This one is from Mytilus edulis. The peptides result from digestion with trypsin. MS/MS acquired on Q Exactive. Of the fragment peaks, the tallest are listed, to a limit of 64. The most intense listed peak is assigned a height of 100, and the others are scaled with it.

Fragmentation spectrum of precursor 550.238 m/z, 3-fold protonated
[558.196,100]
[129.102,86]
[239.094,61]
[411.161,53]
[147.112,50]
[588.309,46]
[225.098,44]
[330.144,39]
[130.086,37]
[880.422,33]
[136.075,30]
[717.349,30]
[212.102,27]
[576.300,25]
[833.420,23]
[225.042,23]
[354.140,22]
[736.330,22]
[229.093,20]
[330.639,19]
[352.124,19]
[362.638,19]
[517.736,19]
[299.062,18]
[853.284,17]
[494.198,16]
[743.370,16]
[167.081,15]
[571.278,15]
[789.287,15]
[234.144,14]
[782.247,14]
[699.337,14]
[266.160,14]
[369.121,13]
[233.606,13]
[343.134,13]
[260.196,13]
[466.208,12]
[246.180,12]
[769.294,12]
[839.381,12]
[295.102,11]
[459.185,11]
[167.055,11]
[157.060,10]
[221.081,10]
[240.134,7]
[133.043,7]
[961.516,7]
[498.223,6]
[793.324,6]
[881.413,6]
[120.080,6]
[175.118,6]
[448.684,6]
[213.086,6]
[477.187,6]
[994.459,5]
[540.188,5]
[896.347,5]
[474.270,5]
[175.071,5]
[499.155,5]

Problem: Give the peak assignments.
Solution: {"y1 +K": 147.112, "y2 +V": 246.180, "y4 +NN": 474.270, "y5 +N": 588.309, "y6 +E": 717.349, "y8 +NY": 994.459, "b2 +SH": 225.098, "b3 +E": 354.140, "b4 +G": 411.161, "b5 +M[Oxidation]": 558.196, "b7 +PN": 769.294, "y1-H2O": 129.102, "y1-NH3": 130.086, "y5-NH3": 571.278, "y6-H2O": 699.337, "b5-CH4SO": 494.198, "b5-H2O": 540.188, "internal PN": 212.102, "internal NN": 229.093, "internal NNN": 343.134, "Imm-Y": 136.075}

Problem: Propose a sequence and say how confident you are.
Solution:
  SHEGM[Oxidation]PNYENNNVK - almost certain, 99%